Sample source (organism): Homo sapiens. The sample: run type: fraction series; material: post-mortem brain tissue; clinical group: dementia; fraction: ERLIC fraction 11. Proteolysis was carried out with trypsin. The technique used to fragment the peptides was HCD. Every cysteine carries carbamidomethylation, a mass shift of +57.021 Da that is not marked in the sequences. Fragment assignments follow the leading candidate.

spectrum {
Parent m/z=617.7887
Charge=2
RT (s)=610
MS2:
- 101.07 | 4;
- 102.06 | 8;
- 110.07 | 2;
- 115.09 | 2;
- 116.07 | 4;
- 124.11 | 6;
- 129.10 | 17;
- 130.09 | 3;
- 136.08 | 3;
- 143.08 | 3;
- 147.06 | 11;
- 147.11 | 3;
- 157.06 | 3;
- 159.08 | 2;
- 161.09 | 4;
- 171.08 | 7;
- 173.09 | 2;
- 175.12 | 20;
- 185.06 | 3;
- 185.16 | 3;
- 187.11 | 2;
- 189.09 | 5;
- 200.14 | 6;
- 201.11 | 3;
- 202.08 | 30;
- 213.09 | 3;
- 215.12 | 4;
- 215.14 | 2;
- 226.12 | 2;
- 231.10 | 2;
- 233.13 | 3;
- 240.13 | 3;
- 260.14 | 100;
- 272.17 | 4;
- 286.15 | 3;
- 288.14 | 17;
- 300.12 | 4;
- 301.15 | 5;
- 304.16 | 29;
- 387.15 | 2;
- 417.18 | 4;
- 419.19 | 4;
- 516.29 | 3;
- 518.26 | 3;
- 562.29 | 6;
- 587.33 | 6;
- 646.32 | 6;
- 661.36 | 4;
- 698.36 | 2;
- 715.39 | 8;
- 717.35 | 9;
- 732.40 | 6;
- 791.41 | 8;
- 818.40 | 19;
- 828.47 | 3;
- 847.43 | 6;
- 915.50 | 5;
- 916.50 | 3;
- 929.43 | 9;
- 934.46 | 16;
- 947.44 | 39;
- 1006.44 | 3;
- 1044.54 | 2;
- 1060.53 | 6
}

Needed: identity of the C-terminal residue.
Arginine, written R.

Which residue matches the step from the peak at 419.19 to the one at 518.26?
The step is 99.07; valine (V) has residue mass 99.07 and matches it.

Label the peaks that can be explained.
a2 (260.14); y8 (947.44); y2 (304.16); y1 (175.12); y7 (818.40); b2 (288.14); a1 (147.06); y6 (717.35); y8-H2O (929.43); imm E (102.06); y9 (1060.53); y5 (646.32); internal-TAQ (301.15); b3 (417.18); imm Q (101.07); y3 (419.19); y4 (518.26); internal-ET-H2O (213.09); y2-H2O (286.15); internal-TA (173.09); internal-ET (231.10)

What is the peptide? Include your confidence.
- (+43.01)-MIETAQVDER, 99%

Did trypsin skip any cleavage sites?
No missed sites.

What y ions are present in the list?
y1, y2, y3, y4, y5, y6, y7, y8 and y9.

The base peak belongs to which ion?
That peak, m/z 260.14, is a2: the first 2 residues (MI), charge 1+, minus CO.

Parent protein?
Ras-related protein Rab-21 (RAB21, Q9UL25), residues 180 to 189.